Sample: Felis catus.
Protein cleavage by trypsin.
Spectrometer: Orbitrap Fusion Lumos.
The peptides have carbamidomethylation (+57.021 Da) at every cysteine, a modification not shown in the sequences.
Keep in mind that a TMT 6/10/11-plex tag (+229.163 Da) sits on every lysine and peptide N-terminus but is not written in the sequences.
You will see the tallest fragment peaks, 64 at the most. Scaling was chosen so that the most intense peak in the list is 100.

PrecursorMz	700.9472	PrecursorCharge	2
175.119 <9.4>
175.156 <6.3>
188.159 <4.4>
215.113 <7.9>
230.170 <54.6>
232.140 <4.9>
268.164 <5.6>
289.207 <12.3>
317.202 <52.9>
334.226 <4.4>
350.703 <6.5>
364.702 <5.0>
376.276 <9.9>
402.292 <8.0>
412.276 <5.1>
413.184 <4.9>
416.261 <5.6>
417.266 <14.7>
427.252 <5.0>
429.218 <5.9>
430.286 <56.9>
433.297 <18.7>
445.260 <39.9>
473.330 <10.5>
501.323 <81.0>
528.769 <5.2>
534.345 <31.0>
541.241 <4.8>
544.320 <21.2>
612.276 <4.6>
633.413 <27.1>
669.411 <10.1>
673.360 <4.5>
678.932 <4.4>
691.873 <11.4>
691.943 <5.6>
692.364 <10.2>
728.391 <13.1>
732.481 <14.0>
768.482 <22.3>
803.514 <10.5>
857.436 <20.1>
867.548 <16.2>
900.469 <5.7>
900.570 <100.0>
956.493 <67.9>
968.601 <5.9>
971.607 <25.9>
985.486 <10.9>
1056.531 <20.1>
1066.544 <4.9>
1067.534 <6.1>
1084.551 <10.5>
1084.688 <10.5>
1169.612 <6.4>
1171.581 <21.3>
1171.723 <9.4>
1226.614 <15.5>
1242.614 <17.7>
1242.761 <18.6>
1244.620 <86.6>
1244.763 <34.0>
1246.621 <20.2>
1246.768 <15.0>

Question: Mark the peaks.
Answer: 230.170: tag ion, 268.164: int(PAV), 289.207: a1, 317.202: b1, 376.276: y1, 402.292: a2, 412.276: b2-H2O, 430.286: b2, 433.297: y2, 473.330: a3, 501.323: b3, 534.345: y3, 633.413: y4, 669.411: b5, 691.943: p-H2O^2+, 732.481: y5, 768.482: b6, 803.514: y6, 867.548: b7, 900.570: y7, 968.601: b8, 971.607: y8, 1084.688: y9

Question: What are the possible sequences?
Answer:
* SLAPAVVTGK, 0.99

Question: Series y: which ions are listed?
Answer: y1, y2, y3, y4, y5, y6, y7, y8 and y9.

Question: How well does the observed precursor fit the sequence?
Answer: The deviation from the calculated m/z of 700.9475 is -0.4 ppm.